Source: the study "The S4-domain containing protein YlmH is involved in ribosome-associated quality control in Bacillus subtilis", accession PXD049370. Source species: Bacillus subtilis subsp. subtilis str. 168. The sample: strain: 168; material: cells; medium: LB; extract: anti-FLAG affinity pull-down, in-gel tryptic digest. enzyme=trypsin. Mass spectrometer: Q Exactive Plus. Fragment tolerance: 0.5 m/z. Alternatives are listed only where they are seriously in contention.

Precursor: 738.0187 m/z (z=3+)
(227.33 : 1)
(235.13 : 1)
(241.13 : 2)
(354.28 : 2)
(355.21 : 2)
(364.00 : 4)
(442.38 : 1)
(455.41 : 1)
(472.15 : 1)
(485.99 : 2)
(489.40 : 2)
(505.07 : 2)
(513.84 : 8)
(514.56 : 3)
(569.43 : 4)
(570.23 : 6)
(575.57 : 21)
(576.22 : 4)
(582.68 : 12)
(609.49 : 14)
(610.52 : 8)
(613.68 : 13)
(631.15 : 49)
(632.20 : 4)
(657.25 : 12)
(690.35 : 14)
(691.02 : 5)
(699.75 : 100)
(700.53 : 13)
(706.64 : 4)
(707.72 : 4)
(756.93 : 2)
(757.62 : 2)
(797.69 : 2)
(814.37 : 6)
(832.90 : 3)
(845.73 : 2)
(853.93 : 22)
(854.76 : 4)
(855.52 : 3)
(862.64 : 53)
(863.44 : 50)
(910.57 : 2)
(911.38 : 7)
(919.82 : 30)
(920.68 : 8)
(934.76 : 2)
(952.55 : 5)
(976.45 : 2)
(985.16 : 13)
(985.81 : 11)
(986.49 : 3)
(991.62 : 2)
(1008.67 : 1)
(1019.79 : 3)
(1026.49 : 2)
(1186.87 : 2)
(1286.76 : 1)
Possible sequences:
1. GSVMNPNDHPHGGGEGRAPIGR, 99%
Modifications: none | Molecular formula: C90H142N34O30S | Mass error: -0.4 ppm | Intensity explained: 57% | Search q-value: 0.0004 | Protein match: Large ribosomal subunit protein uL2 (rplB, P42919) | Protein's organism: Bacillus subtilis | Precursor neutral mass: 2211.034 Da | Order not fixed by the main ion series: G1-V3, P6-D8, G12-E15, G16-G21
Fragment matches: [(364.00, "y7++"), (513.84, "y11++"), (575.57, "y17+++"), (582.68, "y12++"), (631.15, "y13++"), (657.25, "y19+++"), (690.35, "y20+++ or y14-H2O++"), (699.75, "y14++"), (862.64, "y17++"), (910.57, "y18-H2O++"), (919.82, "y18++"), (985.16, "y19++"), (1019.79, "b21++")]